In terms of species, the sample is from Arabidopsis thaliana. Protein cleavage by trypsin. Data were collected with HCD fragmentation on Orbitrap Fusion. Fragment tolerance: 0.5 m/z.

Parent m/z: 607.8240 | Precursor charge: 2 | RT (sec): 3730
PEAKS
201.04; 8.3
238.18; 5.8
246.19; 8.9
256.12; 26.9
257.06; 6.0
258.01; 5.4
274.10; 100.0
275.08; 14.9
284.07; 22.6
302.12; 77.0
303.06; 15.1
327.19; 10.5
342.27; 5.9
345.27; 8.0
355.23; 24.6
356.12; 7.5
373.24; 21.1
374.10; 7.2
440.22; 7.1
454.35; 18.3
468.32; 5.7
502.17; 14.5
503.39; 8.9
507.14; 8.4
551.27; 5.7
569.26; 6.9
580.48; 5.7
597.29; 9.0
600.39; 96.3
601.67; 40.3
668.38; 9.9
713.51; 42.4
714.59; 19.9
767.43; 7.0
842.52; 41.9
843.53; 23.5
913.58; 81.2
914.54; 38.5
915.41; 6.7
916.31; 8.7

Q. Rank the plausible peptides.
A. {"DWAELPSAVVK": "99%"}

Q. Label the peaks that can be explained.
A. y2 246.19, y3 345.27, y6 600.39, y7 713.51, y8 842.52, y9 913.58, b2 302.12, b3 373.24, b4 502.17, y3-H2O 327.19, b2-H2O 284.07, b3-H2O 355.23, b5-H2O 597.29, a2 274.10, b3 13C 374.10, y7 13C 714.59, y8 13C 843.53, y9 13C 914.54

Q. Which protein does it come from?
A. Succinate dehydrogenase subunit 5, mitochondrial (SDH5, Q9SX77), residues 115 to 125; number of other genes with the same peptide: 3.

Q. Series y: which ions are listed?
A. y2, y3, y6, y7, y8 and y9.